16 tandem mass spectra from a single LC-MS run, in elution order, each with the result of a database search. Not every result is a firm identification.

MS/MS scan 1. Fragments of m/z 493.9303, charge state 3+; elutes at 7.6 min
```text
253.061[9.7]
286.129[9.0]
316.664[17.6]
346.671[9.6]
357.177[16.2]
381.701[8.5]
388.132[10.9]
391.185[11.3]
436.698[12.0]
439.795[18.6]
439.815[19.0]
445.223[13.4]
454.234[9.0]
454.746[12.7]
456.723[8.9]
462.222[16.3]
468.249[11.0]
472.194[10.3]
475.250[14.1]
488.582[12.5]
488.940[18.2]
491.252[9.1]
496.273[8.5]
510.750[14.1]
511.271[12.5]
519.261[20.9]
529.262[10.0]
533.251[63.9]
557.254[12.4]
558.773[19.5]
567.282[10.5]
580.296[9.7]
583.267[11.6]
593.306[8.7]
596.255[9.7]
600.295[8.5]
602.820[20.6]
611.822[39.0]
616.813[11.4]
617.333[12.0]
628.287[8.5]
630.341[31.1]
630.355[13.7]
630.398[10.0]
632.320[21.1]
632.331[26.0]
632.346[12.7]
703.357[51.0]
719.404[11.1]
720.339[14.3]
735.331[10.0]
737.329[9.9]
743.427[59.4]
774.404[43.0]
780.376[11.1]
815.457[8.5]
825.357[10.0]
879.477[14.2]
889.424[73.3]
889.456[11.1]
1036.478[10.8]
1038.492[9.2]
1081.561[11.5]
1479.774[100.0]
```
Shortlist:
1) KEAAEAHLGEPVTK (99%)
Assignments: 445.223 = b9-H2O++; 454.234 = b9++; 529.262 = b5+; 558.773 = b11-NH3++; 567.282 = b11++; 583.267 = b6-NH3+; 600.295 = b6+; 602.820 = y12-H2O++; 611.822 = y12++; 616.813 = b12++; 630.341 = y6+; 743.427 = y7+; 889.456 = b9-H2O+; 1479.774 = parent+

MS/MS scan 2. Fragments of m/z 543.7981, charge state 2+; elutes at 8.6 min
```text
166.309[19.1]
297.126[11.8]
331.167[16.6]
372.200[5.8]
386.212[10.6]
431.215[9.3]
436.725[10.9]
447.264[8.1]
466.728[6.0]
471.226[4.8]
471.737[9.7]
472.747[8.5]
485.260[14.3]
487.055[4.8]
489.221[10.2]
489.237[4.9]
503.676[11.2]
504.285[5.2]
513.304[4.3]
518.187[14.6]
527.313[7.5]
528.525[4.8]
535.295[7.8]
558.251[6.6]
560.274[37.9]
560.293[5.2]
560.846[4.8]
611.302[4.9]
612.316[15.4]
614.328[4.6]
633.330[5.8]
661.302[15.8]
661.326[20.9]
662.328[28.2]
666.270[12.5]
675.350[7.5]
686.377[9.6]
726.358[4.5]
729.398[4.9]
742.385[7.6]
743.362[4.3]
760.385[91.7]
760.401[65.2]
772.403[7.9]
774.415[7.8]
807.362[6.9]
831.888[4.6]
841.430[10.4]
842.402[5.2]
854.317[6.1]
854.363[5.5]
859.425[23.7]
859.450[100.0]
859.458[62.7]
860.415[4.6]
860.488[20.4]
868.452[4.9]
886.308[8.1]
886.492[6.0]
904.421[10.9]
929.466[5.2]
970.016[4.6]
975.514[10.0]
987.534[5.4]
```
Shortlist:
1) VQVVTAEQGR (99%)
Assignments: 331.167 = y6++; 471.226 = y4-H2O+; 485.260 = y9-H2O++; 489.237 = y4+; 527.313 = b5+; 535.295 = parent-NH3++; 560.274 = y5+; 661.326 = y6+; 742.385 = y7-H2O+; 743.362 = y7-NH3+; 760.401 = y7+; 859.458 = y8+; 987.534 = y9+

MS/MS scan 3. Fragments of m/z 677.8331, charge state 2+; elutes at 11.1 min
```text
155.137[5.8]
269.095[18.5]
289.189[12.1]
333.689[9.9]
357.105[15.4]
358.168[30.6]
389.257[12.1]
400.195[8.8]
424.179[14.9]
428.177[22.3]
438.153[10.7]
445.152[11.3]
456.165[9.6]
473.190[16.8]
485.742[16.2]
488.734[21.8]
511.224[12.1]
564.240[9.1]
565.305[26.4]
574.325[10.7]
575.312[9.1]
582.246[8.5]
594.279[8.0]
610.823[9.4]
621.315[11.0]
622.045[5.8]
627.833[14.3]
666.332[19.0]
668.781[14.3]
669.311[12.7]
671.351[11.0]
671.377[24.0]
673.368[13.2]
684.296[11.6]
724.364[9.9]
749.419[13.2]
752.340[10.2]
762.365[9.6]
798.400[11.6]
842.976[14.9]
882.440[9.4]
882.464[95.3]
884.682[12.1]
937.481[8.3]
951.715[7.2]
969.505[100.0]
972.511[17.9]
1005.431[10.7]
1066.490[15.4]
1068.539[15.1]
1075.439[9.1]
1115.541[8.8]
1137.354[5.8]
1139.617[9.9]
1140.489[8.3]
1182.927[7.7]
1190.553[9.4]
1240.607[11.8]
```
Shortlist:
1) NN(deam)GVSPNPDAVAAK (40%)
Assignments: 289.189 = y3+; 456.165 = b5-NH3+; 473.190 = b5+; 574.325 = y6+; 669.311 = parent-NH3++; 671.377 = y7+; 684.296 = b7+; 882.464 = y9+; 969.505 = y10+; 1066.490 = b11+; 1190.553 = b13-H2O+; 1240.607 = y13+

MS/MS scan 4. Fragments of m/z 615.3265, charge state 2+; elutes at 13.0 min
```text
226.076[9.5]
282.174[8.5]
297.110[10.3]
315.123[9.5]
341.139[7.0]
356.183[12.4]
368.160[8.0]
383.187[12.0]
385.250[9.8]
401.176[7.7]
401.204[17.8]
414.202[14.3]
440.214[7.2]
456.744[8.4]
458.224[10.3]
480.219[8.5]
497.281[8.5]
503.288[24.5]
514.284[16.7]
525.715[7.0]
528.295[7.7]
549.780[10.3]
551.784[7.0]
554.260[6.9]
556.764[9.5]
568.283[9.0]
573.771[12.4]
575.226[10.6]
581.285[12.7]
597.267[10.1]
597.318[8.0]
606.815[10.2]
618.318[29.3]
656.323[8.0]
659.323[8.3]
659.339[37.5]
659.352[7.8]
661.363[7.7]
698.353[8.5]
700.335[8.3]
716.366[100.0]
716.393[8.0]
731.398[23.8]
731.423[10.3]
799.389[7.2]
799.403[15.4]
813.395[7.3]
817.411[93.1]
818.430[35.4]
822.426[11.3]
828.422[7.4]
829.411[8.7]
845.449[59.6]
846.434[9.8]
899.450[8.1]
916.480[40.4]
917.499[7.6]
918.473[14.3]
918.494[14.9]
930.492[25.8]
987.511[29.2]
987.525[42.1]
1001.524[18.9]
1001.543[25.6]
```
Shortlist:
1) LDALTGPGSTAAR (90%)
Assignments: 401.204 = DALT internal; 456.744 = y10-H2O++; 514.284 = b5+; 549.780 = y12-H2O++; 606.815 = parent-NH3++; 659.352 = y7+; 698.353 = y8-H2O+; 716.366 = y8+; 799.403 = y9-H2O+; 817.411 = y9+; 930.492 = y10+; 1001.543 = y11+

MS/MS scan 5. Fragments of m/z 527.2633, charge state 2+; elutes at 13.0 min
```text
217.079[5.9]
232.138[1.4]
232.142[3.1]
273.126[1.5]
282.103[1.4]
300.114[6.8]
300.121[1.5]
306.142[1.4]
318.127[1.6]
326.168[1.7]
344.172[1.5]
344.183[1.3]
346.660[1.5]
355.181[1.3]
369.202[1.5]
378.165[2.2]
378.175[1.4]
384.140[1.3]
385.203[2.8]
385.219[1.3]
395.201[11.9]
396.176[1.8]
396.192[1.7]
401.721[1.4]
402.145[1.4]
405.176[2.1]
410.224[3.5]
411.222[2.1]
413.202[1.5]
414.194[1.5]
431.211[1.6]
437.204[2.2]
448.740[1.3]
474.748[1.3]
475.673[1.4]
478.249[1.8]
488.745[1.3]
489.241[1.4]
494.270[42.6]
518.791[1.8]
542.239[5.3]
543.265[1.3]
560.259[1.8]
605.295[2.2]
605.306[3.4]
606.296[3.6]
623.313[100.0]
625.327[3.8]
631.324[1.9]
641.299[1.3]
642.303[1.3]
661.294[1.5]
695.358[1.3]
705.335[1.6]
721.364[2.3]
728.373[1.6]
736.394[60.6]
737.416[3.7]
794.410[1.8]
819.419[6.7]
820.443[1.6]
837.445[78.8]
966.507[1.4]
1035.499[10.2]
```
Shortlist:
1) SETLEVYGR (99%)
Assignments: 217.079 = b2+; 232.142 = y2+; 300.121 = b3-H2O+; 318.127 = b3+; 326.168 = ETL-H2O internal; 344.183 = ETL internal; 378.175 = y3-NH3+; 395.201 = y3+; 410.224 = y7-H2O++; 413.202 = b4-H2O+; 431.211 = b4+; 474.748 = y8-H2O++; 494.270 = y4+; 542.239 = b5-H2O+; 560.259 = b5+; 605.306 = y5-H2O+; 623.313 = y5+; 736.394 = y6+; 837.445 = y7+

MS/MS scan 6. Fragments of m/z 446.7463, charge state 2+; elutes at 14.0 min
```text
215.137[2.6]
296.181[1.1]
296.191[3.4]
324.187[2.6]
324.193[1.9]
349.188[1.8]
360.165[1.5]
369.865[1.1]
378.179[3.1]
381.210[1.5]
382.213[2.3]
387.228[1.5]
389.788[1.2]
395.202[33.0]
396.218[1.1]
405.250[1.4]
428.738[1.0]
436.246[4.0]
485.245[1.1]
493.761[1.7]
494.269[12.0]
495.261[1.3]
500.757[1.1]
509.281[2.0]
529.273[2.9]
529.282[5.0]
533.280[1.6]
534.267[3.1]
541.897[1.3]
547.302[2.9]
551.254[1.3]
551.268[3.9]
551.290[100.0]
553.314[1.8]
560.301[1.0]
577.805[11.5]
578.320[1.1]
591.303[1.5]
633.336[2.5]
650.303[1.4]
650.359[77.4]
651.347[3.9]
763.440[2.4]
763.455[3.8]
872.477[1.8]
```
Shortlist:
1) ELVGVGYR (99%)
Assignments: 215.137 = a2+; 324.193 = b3-H2O+; 378.179 = y3-NH3+; 381.210 = b4-H2O+; 395.202 = y3+; 494.269 = y4+; 534.267 = y5-NH3+; 551.290 = y5+; 633.336 = y6-NH3+; 650.359 = y6+; 763.440 = y7+

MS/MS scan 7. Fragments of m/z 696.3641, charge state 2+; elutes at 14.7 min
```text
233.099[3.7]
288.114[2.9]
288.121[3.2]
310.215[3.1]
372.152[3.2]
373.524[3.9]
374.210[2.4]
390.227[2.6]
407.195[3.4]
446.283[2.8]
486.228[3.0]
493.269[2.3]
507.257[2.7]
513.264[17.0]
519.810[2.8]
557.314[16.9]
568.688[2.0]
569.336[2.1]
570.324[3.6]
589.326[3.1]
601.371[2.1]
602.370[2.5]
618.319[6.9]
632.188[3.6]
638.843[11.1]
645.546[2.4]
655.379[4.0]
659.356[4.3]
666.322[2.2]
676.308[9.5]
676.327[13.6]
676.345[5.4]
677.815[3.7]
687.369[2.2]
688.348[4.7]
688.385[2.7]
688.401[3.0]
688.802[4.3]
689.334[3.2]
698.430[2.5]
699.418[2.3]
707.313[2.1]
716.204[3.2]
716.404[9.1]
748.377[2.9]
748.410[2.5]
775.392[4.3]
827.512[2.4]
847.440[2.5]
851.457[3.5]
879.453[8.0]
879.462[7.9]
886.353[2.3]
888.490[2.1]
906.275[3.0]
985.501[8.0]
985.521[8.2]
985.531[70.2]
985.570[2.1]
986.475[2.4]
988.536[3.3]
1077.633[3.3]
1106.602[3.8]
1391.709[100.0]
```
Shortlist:
1) DYKPIVYPKPDG (99%)
Assignments: 288.121 = y3+; 407.195 = b3+; 486.228 = b4-H2O+; 493.269 = y9++; 513.264 = y5+; 557.314 = y10++; 570.324 = PIVYP internal; 638.843 = y11++; 676.327 = y6+; 687.369 = parent-H2O++; 688.401 = a6+; 716.404 = b6+; 775.392 = y7+; 851.457 = a7+; 879.462 = b7+; 888.490 = y8+; 985.531 = y9+; 1391.709 = parent+

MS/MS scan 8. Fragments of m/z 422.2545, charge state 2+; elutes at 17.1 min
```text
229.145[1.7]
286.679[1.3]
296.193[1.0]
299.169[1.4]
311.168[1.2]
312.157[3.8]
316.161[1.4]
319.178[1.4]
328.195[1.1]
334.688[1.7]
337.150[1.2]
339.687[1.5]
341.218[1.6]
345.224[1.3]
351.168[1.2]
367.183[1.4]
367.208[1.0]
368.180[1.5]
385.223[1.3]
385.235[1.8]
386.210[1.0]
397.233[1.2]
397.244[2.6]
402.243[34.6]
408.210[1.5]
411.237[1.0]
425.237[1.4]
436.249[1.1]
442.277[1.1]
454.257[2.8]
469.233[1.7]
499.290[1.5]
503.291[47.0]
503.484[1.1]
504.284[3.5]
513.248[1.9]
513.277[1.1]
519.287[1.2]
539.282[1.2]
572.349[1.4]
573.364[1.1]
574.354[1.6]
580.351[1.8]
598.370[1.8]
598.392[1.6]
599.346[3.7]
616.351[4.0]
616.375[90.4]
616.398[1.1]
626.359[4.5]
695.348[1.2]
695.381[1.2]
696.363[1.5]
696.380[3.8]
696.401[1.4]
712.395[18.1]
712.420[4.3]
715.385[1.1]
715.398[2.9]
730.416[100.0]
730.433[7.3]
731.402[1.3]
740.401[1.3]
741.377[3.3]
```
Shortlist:
1) INLTGLGR (99%)
Assignments: 328.195 = y3-NH3+; 341.218 = b3+; 345.224 = y3+; 385.223 = y4-NH3+; 402.243 = y4+; 425.237 = b4-NH3+; 499.290 = b5+; 503.291 = y5+; 598.370 = y6-H2O+; 599.346 = y6-NH3+; 616.375 = y6+; 730.416 = y7+

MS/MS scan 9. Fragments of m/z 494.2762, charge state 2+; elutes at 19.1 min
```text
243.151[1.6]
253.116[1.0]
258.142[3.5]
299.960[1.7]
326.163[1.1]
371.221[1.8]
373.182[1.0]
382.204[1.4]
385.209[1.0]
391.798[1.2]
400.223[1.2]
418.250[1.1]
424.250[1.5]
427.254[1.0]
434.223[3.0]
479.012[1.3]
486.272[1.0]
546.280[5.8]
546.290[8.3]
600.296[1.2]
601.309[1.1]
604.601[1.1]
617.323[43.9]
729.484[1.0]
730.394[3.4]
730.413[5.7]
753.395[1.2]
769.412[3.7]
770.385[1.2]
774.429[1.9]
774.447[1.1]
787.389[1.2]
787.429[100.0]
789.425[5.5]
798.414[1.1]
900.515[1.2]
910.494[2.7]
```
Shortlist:
1) SIGLAELER (99%)
Assignments: 258.142 = b3+; 385.209 = y7-H2O++; 400.223 = y3-NH3+; 424.250 = b5-H2O+; 427.254 = LAEL internal; 546.290 = y4+; 600.296 = y5-NH3+; 617.323 = y5+; 730.413 = y6+; 769.412 = y7-H2O+; 787.429 = y7+; 900.515 = y8+

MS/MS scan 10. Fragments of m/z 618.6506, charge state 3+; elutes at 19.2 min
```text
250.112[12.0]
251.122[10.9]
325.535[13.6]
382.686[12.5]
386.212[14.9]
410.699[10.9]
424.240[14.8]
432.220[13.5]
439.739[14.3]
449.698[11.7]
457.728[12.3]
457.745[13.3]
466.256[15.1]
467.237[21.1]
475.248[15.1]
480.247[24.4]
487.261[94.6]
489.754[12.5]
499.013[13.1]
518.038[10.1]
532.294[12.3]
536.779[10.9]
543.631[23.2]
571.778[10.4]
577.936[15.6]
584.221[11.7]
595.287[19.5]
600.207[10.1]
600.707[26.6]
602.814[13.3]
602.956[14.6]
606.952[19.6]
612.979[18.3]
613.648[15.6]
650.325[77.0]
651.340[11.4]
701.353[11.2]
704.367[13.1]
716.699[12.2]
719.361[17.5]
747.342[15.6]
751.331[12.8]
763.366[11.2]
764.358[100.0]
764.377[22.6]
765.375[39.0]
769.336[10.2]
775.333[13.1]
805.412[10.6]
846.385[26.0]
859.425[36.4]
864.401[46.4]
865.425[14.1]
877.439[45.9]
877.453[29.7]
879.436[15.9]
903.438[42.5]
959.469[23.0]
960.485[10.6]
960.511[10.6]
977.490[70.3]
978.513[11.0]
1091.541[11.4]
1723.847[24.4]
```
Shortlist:
1) LDKDYQTILNYGTPGR (90%)
Assignments: 382.686 = y7++; 480.247 = b8-H2O++; 487.261 = y5+; 536.779 = b9-H2O++; 602.814 = b10++; 612.979 = parent-NH3+++; 650.325 = y6+; 747.342 = y7-NH3+; 763.366 = b6+; 764.377 = y7+; 864.401 = b7+; 877.453 = y8+; 959.469 = b8-H2O+; 977.490 = b8+; 1723.847 = y15-NH3+

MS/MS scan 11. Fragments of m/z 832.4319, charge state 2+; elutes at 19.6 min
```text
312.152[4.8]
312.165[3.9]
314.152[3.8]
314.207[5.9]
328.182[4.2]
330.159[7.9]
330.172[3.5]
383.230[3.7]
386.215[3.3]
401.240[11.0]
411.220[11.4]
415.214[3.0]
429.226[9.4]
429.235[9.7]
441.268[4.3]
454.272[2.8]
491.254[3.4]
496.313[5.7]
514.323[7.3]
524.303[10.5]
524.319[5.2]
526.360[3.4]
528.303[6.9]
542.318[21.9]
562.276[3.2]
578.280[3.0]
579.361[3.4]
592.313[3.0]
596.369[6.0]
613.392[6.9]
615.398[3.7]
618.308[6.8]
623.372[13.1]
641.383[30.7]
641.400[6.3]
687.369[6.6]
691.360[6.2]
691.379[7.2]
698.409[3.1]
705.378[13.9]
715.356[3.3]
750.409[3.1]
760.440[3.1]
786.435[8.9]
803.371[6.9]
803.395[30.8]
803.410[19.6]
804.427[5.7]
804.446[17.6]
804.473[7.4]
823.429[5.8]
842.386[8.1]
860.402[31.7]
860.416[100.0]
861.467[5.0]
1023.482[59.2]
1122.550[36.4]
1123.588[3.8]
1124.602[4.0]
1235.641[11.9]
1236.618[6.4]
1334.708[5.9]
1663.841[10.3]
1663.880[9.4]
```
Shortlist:
1) LDTVLVYGPNTTNTR (99%)
Assignments: 312.152 = b3-H2O+; 314.207 = TVL internal; 330.172 = b3+; 401.240 = a4+; 411.220 = b4-H2O+; 429.235 = b4+; 491.254 = y4+; 514.323 = a5+; 524.303 = b5-H2O+; 542.318 = b5+; 592.313 = y5+; 613.392 = a6+; 623.372 = b6-H2O+; 641.383 = b6+; 786.435 = b7-H2O+; 803.395 = y7+; 804.446 = b7+; 823.429 = parent-H2O++; 860.416 = y8+; 861.467 = b8+; 1023.482 = y9+; 1122.550 = y10+; 1235.641 = y11+; 1334.708 = y12+

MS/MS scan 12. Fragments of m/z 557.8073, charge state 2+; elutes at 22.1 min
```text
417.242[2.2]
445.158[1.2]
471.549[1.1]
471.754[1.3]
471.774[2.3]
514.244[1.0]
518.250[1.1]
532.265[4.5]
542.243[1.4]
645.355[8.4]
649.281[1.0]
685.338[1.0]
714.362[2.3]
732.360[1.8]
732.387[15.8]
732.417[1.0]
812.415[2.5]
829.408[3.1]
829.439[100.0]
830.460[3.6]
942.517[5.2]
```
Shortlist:
1) ATLPSLDELR (99%)
Assignments: 417.242 = y3+; 471.774 = y8++; 532.265 = y4+; 542.243 = PSLDE internal; 645.355 = y5+; 732.387 = y6+; 812.415 = y7-NH3+; 829.439 = y7+; 942.517 = y8+

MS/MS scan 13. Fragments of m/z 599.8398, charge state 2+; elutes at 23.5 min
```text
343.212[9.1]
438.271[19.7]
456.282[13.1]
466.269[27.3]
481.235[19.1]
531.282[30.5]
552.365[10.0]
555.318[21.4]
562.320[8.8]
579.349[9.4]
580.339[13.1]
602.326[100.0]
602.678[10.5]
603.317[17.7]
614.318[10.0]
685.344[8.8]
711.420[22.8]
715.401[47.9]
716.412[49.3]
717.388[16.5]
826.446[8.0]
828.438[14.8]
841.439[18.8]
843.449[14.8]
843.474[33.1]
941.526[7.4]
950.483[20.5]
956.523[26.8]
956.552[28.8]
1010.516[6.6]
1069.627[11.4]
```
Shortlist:
1) ELLQIADAVAR (99%)
Assignments: 466.269 = b4-H2O+; 531.282 = y5+; 579.349 = b5-H2O+; 580.339 = b5-NH3+; 602.326 = y6+; 715.401 = y7+; 826.446 = y8-NH3+; 843.474 = y8+; 956.552 = y9+; 1069.627 = y10+

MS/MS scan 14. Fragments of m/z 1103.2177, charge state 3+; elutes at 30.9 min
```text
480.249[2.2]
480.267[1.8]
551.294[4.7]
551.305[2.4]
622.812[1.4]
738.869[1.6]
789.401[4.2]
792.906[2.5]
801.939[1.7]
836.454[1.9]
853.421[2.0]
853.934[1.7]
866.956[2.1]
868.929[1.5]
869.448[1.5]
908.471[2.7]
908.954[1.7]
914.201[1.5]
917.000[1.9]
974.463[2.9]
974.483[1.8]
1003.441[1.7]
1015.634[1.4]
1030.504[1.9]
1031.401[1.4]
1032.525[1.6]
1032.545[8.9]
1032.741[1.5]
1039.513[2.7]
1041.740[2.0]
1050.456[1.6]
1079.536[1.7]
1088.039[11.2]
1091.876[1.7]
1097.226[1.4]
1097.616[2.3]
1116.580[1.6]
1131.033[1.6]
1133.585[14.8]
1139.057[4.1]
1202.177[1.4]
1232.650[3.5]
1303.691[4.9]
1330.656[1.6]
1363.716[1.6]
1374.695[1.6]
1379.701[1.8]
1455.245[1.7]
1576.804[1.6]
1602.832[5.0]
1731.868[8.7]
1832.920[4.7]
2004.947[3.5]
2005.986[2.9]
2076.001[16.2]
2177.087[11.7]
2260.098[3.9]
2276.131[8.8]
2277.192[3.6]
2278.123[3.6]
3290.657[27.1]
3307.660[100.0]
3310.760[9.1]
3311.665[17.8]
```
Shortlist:
1) QGQSLDYDKLILEVETN(deam)GAVTPVDAVAYAAR (90%)
Assignments: 480.249 = y4+; 551.294 = y5+; 622.812 = b11-NH3++; 792.906 = b14-H2O++; 853.421 = y17++; 974.483 = b17++; 1032.545 = y10+; 1079.536 = b20-NH3++; 1088.039 = b20++; 1097.226 = parent-H2O+++; 1116.580 = y11-NH3+; 1133.585 = y11+; 1232.650 = y12+; 1303.691 = y13+; 1576.804 = y16+; 1602.832 = b14+; 1731.868 = b15+; 1832.920 = b16+; 2004.947 = b18+; 2076.001 = b19+; 2276.131 = b21+; 3307.660 = parent+

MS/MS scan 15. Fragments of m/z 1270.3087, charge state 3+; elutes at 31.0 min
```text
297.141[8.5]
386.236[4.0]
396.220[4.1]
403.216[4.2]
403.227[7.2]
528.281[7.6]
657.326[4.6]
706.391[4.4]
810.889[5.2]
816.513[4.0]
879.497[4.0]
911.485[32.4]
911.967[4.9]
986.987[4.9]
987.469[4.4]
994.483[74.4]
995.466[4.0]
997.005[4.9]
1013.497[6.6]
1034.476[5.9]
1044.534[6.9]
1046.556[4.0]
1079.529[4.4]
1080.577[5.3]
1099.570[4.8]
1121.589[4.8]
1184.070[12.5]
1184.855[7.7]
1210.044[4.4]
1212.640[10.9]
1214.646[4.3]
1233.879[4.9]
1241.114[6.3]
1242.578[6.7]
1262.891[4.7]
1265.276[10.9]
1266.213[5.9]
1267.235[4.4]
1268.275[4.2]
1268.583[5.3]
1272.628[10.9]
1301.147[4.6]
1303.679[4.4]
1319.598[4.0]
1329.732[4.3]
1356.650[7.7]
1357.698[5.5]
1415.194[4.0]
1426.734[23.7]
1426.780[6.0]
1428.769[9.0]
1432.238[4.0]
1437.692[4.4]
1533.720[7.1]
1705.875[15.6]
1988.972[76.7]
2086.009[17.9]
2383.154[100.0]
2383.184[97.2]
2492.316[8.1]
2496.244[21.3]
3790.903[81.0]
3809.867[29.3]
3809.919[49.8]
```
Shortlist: no peptide assigned

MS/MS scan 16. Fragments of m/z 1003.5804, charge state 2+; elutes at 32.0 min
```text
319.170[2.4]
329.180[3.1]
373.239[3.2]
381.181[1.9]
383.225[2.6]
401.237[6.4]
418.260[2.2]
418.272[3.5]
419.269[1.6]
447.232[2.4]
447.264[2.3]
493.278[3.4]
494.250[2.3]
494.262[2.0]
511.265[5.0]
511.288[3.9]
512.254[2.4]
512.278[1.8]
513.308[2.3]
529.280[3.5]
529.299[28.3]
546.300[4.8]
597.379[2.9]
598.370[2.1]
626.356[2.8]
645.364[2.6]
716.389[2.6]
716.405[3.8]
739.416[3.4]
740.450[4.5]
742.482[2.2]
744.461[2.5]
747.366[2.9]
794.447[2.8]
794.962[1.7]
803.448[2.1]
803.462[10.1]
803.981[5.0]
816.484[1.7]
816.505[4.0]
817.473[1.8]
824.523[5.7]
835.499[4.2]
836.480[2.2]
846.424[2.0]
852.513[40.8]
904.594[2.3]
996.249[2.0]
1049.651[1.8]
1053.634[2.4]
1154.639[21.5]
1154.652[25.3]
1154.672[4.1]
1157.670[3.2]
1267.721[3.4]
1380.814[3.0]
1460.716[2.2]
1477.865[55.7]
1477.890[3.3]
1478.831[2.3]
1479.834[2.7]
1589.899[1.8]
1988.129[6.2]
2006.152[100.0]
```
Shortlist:
1) LSSLQPLLPVLEAVVQSGR (99%)
Assignments: 319.170 = y3+; 329.180 = SLQ internal; 383.225 = b4-H2O+; 401.237 = b4+; 447.232 = y4+; 511.288 = b5-H2O+; 512.278 = b5-NH3+; 529.280 = y5-NH3+; 529.299 = b5+; 546.300 = y5+; 626.356 = b6+; 645.364 = y6+; 716.405 = y7+; 794.447 = y15-H2O++; 794.962 = y15-NH3++; 803.462 = y15++; 824.523 = a8+; 835.499 = b8-NH3+; 852.513 = b8+; 1154.652 = y11+; 1267.721 = y12+; 1380.814 = y13+; 1477.865 = y14+; 2006.152 = parent+

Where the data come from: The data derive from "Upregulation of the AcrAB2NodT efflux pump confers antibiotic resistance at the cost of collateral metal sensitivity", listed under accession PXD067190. Biological source: Caulobacter vibrioides. Experimental condition: material: whole cells (total protein fraction). Cleaved with trypsin. The data come from timsTOF Pro.